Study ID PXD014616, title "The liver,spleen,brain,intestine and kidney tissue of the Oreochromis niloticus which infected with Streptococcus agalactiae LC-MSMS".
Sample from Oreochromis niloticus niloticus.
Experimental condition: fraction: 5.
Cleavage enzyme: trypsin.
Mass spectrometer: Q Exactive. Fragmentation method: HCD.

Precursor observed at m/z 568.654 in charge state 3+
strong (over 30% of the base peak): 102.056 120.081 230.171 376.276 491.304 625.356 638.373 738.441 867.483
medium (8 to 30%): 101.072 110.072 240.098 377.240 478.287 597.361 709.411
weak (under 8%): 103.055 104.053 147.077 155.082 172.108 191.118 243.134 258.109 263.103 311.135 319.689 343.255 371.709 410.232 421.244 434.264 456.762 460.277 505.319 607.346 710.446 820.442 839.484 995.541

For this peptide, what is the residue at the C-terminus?
K = lysine.

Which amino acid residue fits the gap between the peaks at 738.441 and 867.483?
The two peaks differ by 129.042; this matches glutamate (E), residue mass 129.043.

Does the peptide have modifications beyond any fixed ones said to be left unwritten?
Yes, report a TMT 6/10/11-plex tag on the N-terminus and a TMT 6/10/11-plex tag on K10.

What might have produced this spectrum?
[TMT6plex]-FTFLEQAFDK[TMT6plex] (confidence 99%)

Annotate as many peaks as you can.
Imm-Q = 101.07 | Imm-E = 102.06 | Imm-F = 120.08 | tag ion = 230.17 | internal EQ-H2O = 240.10 | internal LE = 243.13 | internal EQ = 258.11 | internal FD = 263.10 | y3++ = 319.69 | y1+ = 376.28 | b1+ = 377.24 | y5-H2O++ = 410.23 | b2-H2O+ = 460.28 | b2+ = 478.29 | y2+ = 491.30 | a3+ = 597.36 | b3-H2O+ = 607.35 | b3+ = 625.36 | y3+ = 638.37 | y4+ = 709.41 | a4+ = 710.45 | b4+ = 738.44 | y5-NH3+ = 820.44 | a5+ = 839.48 | b5+ = 867.48 | b6+ = 995.54

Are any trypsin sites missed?
No missed sites.